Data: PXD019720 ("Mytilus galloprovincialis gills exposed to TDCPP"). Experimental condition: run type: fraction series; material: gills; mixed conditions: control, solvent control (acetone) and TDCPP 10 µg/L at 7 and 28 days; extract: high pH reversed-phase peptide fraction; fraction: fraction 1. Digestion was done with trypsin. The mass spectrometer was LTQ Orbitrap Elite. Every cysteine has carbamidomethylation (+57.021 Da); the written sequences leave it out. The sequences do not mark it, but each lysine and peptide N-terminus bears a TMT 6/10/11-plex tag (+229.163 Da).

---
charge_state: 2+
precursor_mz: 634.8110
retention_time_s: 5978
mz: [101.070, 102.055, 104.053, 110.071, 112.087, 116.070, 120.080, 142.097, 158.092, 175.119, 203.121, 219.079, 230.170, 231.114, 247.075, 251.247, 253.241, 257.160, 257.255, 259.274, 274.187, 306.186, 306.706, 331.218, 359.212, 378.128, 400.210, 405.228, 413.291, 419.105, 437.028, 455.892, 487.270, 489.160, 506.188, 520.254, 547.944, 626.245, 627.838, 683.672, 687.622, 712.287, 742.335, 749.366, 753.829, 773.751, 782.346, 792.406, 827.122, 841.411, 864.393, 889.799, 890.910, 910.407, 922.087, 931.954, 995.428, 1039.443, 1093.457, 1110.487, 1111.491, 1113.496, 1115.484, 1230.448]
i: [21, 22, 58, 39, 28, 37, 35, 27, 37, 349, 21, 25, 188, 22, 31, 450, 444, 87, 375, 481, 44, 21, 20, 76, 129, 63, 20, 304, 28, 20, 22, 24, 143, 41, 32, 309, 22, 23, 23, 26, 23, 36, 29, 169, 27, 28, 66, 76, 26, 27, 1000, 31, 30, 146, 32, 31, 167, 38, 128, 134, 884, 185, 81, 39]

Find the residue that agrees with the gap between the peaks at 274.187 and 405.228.
The step is 131.041; methionine (M) has residue mass 131.040 and matches it.

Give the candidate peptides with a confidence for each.
EQFDDMVR - very high, 99%

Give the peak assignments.
101.070 Imm-Q, 102.055 Imm-E, 104.053 Imm-M, 112.087 Imm-R-NH3, 120.080 Imm-F, 158.092 y1-NH3, 175.119 y1, 203.121 int MV-CO, 219.079 int DM-CO, 230.170 tag ion, 231.114 int MV, 247.075 int DM, 257.160 y2-NH3, 274.187 y2, 331.218 a1, 359.212 b1, 378.128 int FDD, 405.228 y3, 487.270 b2, 506.188 int QFDD, 520.254 y4, 749.366 b4, 782.346 y6, 864.393 b5, 910.407 y7, 995.428 b6

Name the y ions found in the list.
y1, y2, y3, y4, y6 and y7.

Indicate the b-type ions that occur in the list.
b1, b2, b4, b5 and b6.